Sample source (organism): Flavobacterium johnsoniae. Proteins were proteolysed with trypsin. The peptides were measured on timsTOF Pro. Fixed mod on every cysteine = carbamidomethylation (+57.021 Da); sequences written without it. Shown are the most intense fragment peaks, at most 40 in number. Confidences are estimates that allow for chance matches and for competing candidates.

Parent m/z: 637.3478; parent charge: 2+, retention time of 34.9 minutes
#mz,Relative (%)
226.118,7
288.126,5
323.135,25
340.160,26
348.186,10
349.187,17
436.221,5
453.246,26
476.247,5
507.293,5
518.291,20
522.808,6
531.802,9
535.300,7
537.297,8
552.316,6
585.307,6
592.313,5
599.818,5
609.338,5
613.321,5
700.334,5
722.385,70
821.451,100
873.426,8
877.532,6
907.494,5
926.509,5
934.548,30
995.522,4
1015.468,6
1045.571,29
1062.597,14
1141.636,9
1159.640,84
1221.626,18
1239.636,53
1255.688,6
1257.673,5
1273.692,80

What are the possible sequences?
NPQIVGFGISNK (0.99)

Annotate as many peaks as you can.
226.12 internal PQ; 323.14 b3-NH3; 340.16 b3; 348.19 y3; 436.22 b4-NH3; 453.25 b4; 518.29 y5; 531.80 y10++; 552.32 b5; 592.31 b6-NH3; 609.34 b6; 722.39 y7; 821.45 y8; 926.51 b9; 934.55 y9; 995.52 b10-H2O; 1045.57 y10-NH3; 1062.60 y10; 1141.64 y11-H2O; 1159.64 y11; 1273.69 precursor

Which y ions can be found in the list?
y3, y5, y7, y8, y9, y10 and y11.

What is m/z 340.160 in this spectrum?
Identity of m/z 340.160: b3 - the first 3 residues (NPQ), charge 1+.

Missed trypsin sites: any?
No, none.